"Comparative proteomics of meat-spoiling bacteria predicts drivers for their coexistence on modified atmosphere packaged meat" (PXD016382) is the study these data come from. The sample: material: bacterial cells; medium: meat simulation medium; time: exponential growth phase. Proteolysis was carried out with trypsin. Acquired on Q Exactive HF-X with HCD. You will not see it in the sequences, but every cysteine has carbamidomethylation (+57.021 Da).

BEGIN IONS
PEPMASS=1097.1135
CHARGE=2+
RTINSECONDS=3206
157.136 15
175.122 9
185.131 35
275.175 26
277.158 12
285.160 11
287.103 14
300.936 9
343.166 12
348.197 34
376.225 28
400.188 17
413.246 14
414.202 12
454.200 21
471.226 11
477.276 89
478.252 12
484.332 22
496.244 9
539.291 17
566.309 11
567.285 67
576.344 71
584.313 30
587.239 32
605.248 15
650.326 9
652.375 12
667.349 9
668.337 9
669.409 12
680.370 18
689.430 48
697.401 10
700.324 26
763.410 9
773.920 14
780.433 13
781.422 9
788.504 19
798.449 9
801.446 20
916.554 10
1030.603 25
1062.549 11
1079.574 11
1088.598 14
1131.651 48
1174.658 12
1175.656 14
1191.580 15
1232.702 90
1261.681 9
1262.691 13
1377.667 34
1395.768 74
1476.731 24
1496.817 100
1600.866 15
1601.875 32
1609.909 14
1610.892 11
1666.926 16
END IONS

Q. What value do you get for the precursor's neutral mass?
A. Subtract 1.00728 from the m/z and multiply the result by 2: 2192.212 Da.

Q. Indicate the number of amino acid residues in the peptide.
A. The peptide is 21 residues long.

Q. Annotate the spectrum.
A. 157.136: a2, 185.131: b2, 275.175: y3, 285.160: int. NGL, 287.103: int. DNG, 343.166: int. IDN, 376.225: y4, 400.188: int. IDNG, 413.246: b4, 414.202: int. AIDN, 477.276: y5, 567.285: b6-NH3, 576.344: y6, 584.313: b6, 680.370: b7-NH3, 689.430: y7, 697.401: b7, 780.433: b8-H2O, 781.422: b8-NH3, 788.504: y8, 798.449: b8, 916.554: y9, 1030.603: y10, 1088.598: parent-NH3++, 1131.651: y11, 1232.702: y12, 1395.768: y13, 1496.817: y14, 1609.909: y15, 1666.926: y16

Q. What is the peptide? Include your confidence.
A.
* LAIDNGLTYTTNQVIVTTGAK: 99%

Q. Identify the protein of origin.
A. Aminotransferase (aspB, A0A1D2K806, Brochothrix thermosphacta), residues 82 to 102.

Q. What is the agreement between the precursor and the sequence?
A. Calc. m/z 1097.0917, error +19.9 ppm.